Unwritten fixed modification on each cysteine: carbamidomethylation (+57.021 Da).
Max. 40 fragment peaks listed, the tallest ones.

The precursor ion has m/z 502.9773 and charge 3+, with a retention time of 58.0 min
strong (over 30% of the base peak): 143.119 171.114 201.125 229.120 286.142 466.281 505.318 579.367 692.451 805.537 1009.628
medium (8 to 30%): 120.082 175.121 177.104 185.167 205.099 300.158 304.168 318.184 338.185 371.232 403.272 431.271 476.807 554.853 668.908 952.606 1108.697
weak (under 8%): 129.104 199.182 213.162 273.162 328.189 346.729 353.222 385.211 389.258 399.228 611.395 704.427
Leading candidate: VADLVGFLLLKYR, probability 0.99
Mods: none; Formula: C73H119N17O17; Theoretical neutral mass: 1505.8970 Da; Precursor error: +8.7 ppm; Cleavages seen: 12 of 12; Organism: Homo sapiens; Residues the ladder does not order: none
Assignments:
m/z 175.121: y1
m/z 338.185: y2
m/z 466.281: y3
m/z 579.367: y4
m/z 692.451: y5
m/z 346.729: y5++
m/z 805.537: y6
m/z 403.272: y6++
m/z 952.606: y7
m/z 476.807: y7++
m/z 1009.628: y8
m/z 505.318: y8++
m/z 1108.697: y9
m/z 554.853: y9++
m/z 611.395: y10++
m/z 668.908: y11++
m/z 704.427: y12++
m/z 171.114: b2
m/z 286.142: b3
m/z 399.228: b4
m/z 143.119: a2
m/z 371.232: a4
m/z 177.104: internal-GF-CO
m/z 185.167: internal-LV-CO
m/z 201.125: internal-DL-CO
m/z 205.099: internal-GF
m/z 213.162: internal-LV
m/z 229.120: internal-DL
m/z 300.158: internal-ADL
m/z 304.168: internal-VGF
m/z 318.184: internal-GFL
m/z 328.189: internal-DLV
m/z 385.211: internal-DLVG
m/z 431.271: internal-GFLL
m/z 120.082: immonium F

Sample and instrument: Species sampled: Homo sapiens. Peptides were produced with trypsin as the protease. Fragmentation was done with HCD.